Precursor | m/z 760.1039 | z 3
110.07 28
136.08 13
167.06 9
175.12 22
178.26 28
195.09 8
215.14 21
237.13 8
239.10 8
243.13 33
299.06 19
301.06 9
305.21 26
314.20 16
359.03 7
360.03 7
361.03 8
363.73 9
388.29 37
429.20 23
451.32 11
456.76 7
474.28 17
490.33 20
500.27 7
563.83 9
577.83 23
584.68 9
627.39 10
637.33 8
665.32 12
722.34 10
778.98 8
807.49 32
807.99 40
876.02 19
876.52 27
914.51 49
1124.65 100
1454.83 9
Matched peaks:
m/z 110.07: imm(H)
m/z 175.12: y1
m/z 195.09: HG internal
m/z 215.14: a2
m/z 237.13: VH internal
m/z 243.13: b2
m/z 305.21: intact tag
m/z 429.20: b4
m/z 474.28: y3
m/z 490.33: GK(+304.21) internal
m/z 577.83: b8²⁺
m/z 627.39: HGK(+304.21) internal
m/z 637.33: a6
m/z 665.32: b6
m/z 722.34: b7
m/z 778.98: y10²⁺
m/z 807.49: y11²⁺
m/z 807.99: y11²⁺ M+1
m/z 876.02: y12²⁺
m/z 876.52: y12²⁺ M+1
m/z 914.51: y7
m/z 1124.65: y9
Peptide call: LEADVHGK(+304.21)PLPTIEWLR
Conf.: 99%
Modifications: a TMTpro tag on K8 | Formula: C99[13C]7H169N25[15N]2O28 | Bonds covered: 9 of 16 | Protein match: Titin (Ttn, A2ASS6) | Location: 25434-25450 | Organism: Mus musculus

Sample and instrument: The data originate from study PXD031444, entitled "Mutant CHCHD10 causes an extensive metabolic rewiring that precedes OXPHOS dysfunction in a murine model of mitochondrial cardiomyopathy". The sample was obtained from Mus musculus. The digest was prepared with trypsin. Recorded with HCD fragmentation (instrument: Orbitrap Fusion Lumos).